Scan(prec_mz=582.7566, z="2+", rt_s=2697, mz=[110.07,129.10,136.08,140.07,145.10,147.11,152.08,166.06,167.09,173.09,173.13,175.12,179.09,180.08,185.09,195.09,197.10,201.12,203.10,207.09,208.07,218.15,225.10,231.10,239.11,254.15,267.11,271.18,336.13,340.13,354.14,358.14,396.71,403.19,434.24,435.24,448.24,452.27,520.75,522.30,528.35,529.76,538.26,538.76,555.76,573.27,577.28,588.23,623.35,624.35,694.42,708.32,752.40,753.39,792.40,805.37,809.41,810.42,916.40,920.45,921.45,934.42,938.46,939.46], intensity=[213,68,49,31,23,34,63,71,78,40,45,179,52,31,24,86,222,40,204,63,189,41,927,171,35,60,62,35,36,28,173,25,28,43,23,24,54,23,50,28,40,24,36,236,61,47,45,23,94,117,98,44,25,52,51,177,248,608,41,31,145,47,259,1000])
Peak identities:
mz,ion
129.10,y1-H2O
147.11,y1
201.12,y2-NH3
203.10,a2
218.15,y2
231.10,b2
403.19,y7²⁺
448.24,y4
577.28,y5
588.23,b5
708.32,y6
805.37,y7
916.40,y8-H2O
934.42,y8
Rank 1: TEEPMETEAK (90%)
Chemical formula: C47H77N11O21S
Calculated mass: 1163.5016 Da
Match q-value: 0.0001
Species: Mus musculus
Probably co-isolated: SHEGETAYIR [z=2] - y1 175.12, b2 225.10, b3 354.14, y4 522.30, y5 623.35, y7 809.41, y8 938.46

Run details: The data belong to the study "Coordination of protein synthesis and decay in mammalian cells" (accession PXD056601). The material is from Mus musculus. Protease for the digest: trypsin. Spectra from Orbitrap Exploris 480, fragmentation method HCD.